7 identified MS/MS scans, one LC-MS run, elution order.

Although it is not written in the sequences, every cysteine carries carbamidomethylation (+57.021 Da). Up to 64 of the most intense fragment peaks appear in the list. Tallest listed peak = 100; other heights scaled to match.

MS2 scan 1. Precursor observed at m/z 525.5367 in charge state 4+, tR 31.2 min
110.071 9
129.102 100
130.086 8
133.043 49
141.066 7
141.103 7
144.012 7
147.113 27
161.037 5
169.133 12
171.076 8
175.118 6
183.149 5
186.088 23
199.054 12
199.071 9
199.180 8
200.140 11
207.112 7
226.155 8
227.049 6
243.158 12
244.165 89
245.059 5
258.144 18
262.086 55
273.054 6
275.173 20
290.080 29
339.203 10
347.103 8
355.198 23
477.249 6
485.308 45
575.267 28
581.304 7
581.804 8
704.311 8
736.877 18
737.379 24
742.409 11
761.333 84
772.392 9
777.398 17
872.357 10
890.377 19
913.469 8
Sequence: ANAKPVKEDHAPVDAAPIQK (90%)
Molecular formula: C92H151N27O29
Calculated monoisotopic mass: 2098.1171 Da
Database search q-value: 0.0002
Residues the ladder does not order: A1-N2, A3-A11, P12-V13, P17-I18
Peak assignments: 110.071 is Imm-H | 129.102 is y1-H2O | 130.086 is y1-NH3 | 147.113 is y1 | 186.088 is b2 | 243.158 is y4++ | 258.144 is y2-NH3 | 275.173 is y2 | 339.203 is internal PIQ | 485.308 is y4 | 581.304 is b11++ | 581.804 is b11++ isotope | 736.877 is b14++ | 737.379 is b14++ isotope | 742.409 is y7 | 772.392 is b15++

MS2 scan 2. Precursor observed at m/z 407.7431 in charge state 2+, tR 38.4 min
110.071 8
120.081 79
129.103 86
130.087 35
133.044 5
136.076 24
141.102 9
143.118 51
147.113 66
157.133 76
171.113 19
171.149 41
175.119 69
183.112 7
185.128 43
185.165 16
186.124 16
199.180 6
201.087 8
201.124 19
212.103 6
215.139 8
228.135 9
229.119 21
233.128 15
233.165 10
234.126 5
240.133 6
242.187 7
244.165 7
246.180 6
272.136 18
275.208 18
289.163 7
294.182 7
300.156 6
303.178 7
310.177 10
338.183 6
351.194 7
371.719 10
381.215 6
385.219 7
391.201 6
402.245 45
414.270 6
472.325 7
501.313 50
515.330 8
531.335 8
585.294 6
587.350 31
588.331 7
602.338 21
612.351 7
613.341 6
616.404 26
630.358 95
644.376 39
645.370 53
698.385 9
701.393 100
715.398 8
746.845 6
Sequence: LAEVLNR (99%)
Molecular formula: C35H63N11O11
Calculated monoisotopic mass: 813.4709 Da
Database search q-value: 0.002
Residues the ladder does not order: none
Peak assignments: 157.133 is a2 | 175.119 is y1 | 185.128 is b2 | 272.136 is y2-NH3 | 289.163 is y2 | 300.156 is internal AEV | 385.219 is y3-NH3 | 402.245 is y3 | 501.313 is y4 | 612.351 is y5-H2O | 630.358 is y5 | 701.393 is y6

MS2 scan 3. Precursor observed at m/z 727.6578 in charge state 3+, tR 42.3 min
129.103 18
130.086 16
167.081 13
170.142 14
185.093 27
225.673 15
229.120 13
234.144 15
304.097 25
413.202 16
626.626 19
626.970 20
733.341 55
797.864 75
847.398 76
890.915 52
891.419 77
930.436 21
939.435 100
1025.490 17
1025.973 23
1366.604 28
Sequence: MGDPSVEVTEESRDASQESK (90%)
Molecular formula: C86H141N25O39S
Calculated monoisotopic mass: 2179.9539 Da
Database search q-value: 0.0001
Residues the ladder does not order: M1-D3, T9-E18, S19-K20
Peak assignments: 129.103 is y1-H2O | 130.086 is y1-NH3 | 167.081 is internal PS-H2O | 185.093 is internal PS | 229.120 is internal VE | 234.144 is y2 | 304.097 is b3 | 413.202 is internal PSVE | 626.626 is y17+++ | 733.341 is y13++ | 797.864 is y14++ | 847.398 is y15++ | 890.915 is y16++ | 891.419 is y16++ isotope | 930.436 is y17-H2O++ | 939.435 is y17++ | 1366.604 is y12

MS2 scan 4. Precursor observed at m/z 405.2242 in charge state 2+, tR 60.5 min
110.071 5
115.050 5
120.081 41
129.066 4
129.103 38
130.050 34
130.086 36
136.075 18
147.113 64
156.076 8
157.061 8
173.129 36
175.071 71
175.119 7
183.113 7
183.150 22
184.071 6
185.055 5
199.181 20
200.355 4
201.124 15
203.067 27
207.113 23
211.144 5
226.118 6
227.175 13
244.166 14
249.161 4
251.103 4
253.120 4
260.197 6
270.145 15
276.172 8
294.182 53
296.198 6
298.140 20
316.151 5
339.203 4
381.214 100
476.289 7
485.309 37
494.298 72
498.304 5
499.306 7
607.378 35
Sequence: DSLISFK (99%)
Molecular formula: C37H60N8O12
Calculated monoisotopic mass: 808.4331 Da
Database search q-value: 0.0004
Residues the ladder does not order: D1-S2
Peak assignments: 120.081 is Imm-F | 129.103 is y1-H2O | 130.086 is y1-NH3 | 147.113 is y1 | 173.129 is internal SL-CO | 175.071 is a2 | 183.113 is internal SL-H2O | 185.055 is b2-H2O | 199.181 is internal LI-CO | 201.124 is internal SL | 203.067 is b2 | 227.175 is internal LI | 276.172 is y2-H2O | 294.182 is y2 | 298.140 is b3-H2O | 316.151 is b3 | 381.214 is y3 | 476.289 is y4-H2O | 494.298 is y4 | 607.378 is y5

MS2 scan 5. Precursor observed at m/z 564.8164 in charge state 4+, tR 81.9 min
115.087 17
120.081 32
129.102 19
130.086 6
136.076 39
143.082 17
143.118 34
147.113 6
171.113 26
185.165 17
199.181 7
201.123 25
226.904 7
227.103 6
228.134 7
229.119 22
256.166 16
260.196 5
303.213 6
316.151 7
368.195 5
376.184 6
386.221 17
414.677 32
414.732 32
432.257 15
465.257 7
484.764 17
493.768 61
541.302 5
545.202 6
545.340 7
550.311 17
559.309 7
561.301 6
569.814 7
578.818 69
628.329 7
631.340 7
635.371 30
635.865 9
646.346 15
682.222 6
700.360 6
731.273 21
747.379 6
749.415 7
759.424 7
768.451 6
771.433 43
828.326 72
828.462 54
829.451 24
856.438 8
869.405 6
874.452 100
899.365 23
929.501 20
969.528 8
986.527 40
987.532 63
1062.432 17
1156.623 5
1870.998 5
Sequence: KSTLESLDILGLGTGPEIERK (99%)
Molecular formula: C98H170N26O34
Calculated monoisotopic mass: 2255.2373 Da
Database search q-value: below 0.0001
Residues the ladder does not order: K1-E5, P16-E17
Peak assignments: 129.102 is y1-H2O | 130.086 is y1-NH3 | 143.118 is internal LG-CO | 147.113 is y1 | 171.113 is internal LG | 201.123 is internal SL | 227.103 is internal PE | 228.134 is internal GLG | 229.119 is internal LD | 303.213 is y2 | 316.151 is internal SLD | 386.221 is y6++ | 414.732 is y7++ | 432.257 is y3 | 465.257 is y8++ | 484.764 is y9-H2O++ | 493.768 is y9++ | 541.302 is b5-H2O | 545.340 is y4 | 550.311 is y10++ | 559.309 is b5 | 569.814 is y11-H2O++ | 578.818 is y11++ | 628.329 is b6-H2O | 635.865 is b12++ | 646.346 is b6 | 749.415 is y14++ | 759.424 is b7 | 771.433 is y6 | 828.462 is y7 | 856.438 is b8-H2O | 874.452 is b8 | 929.501 is y8 | 969.528 is b9-H2O | 986.527 is y9 | 987.532 is b9 | 1156.623 is y11

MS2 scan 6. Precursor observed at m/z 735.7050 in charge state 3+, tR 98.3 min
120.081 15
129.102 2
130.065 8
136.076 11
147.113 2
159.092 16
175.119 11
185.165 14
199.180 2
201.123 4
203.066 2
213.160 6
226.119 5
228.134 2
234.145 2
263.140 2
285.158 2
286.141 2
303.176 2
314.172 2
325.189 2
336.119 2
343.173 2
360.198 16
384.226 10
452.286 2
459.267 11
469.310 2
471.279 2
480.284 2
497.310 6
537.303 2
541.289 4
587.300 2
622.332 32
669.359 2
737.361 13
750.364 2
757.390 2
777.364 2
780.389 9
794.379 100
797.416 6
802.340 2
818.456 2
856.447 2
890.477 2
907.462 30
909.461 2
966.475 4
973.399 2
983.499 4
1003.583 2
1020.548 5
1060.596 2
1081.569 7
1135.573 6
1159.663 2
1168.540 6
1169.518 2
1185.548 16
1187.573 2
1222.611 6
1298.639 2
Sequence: IVGNIGDQWSDLLGDYVGQR (99%)
Molecular formula: C97H149N27O32
Calculated monoisotopic mass: 2204.0862 Da
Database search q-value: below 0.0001
Residues the ladder does not order: I1-V2, G3-N4, G6-D7
Peak assignments: 136.076 is Imm-Y | 159.092 is Imm-W | 175.119 is y1 | 185.165 is a2 | 203.066 is internal SD | 213.160 is b2 | 228.134 is internal NI | 263.140 is internal YV | 285.158 is internal GNI | 286.141 is internal IGD | 303.176 is y2 | 336.119 is internal GDY | 343.173 is y3-NH3 | 360.198 is y3 | 384.226 is b4 | 459.267 is y4 | 469.310 is a5 | 480.284 is b5-NH3 | 497.310 is b5 | 537.303 is b6-NH3 | 622.332 is y5 | 669.359 is b7 | 737.361 is y6 | 777.364 is y7-NH3 | 780.389 is b8-NH3 | 794.379 is y7 | 797.416 is b8 | 907.462 is y8 | 966.475 is b9-NH3 | 983.499 is b9 | 1020.548 is y9 | 1135.573 is y10 | 1168.540 is b11-NH3 | 1185.548 is b11 | 1222.611 is y11 | 1298.639 is b12

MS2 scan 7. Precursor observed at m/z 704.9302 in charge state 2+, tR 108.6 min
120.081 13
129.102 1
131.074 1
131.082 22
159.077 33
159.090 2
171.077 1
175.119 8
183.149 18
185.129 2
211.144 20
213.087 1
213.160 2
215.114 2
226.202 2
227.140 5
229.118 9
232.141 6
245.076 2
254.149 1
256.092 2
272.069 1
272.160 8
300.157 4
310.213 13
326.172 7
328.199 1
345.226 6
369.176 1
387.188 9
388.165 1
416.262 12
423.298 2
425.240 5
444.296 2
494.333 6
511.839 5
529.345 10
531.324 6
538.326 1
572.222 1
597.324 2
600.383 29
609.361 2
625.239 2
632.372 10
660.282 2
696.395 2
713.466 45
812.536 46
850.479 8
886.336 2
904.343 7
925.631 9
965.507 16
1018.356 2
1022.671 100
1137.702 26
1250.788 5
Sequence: SALDPIVIAIALGR (99%)
Molecular formula: C64H113N17O18
Calculated monoisotopic mass: 1407.8449 Da
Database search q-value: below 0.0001
Residues the ladder does not order: S1-A2, P5-I6
Peak assignments: 131.082 is a2 | 159.077 is b2 | 175.119 is y1 | 183.149 is internal PI-CO | 185.129 is internal AL | 211.144 is internal PI | 213.087 is internal DP | 213.160 is internal IV | 215.114 is y2-NH3 | 229.118 is internal LD | 232.141 is y2 | 254.149 is b3-H2O | 272.160 is b3 | 300.157 is internal ALD | 310.213 is internal PIV | 326.172 is internal LDP | 328.199 is y3-NH3 | 345.226 is y3 | 369.176 is b4-H2O | 387.188 is b4 | 416.262 is y4 | 423.298 is internal PIVI | 425.240 is internal DPIV | 494.333 is internal PIVIA | 511.839 is y10++ | 529.345 is y5 | 597.324 is b6 | 600.383 is y6 | 696.395 is b7 | 713.466 is y7 | 812.536 is y8 | 1022.671 is y10 | 1137.702 is y11 | 1250.788 is y12
Likely co-fragmented peptide: QCVNSAEDMIDFATSVLGR (3+, m/z 704.99): 388.165 is b3 | 444.296 is y4 | 531.324 is y5 | 632.372 is y6 | 660.282 is b6 | 850.479 is y8 | 904.343 is b8 | 965.507 is y9

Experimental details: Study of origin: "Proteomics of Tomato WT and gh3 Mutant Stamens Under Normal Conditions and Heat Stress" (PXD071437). Source organism: Solanum lycopersicum. Recorded for this sample: strain: Micro-Tom; material: stamens from 10 mm floral buds. The proteins were cleaved with trypsin. Mass spectrometer: Q Exactive.